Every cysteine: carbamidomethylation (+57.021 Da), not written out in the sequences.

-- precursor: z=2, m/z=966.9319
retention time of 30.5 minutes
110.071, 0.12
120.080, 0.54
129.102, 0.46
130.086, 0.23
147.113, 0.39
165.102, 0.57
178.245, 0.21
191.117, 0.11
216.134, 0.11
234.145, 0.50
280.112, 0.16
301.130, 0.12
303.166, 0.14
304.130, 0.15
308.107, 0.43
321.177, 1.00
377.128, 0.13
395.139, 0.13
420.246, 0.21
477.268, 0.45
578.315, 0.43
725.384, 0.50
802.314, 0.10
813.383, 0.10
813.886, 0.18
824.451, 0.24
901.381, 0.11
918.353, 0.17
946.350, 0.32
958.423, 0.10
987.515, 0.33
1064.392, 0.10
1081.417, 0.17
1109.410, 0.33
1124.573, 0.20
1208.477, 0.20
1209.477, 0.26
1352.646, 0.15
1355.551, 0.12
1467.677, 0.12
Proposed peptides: no peptide assigned
Neutral mass: 1931.849 Da

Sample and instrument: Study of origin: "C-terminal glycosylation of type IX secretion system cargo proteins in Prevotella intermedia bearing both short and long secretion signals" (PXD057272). Source species: Prevotella intermedia ATCC 25611 = DSM 20706. Experimental condition: strain: ATCC 25611; medium: brain-heart infusion and tryptic soy broth with hemin, vitamin K and cysteine; time: 24 h growth. The protease used was trypsin. MS used: Orbitrap Fusion Lumos.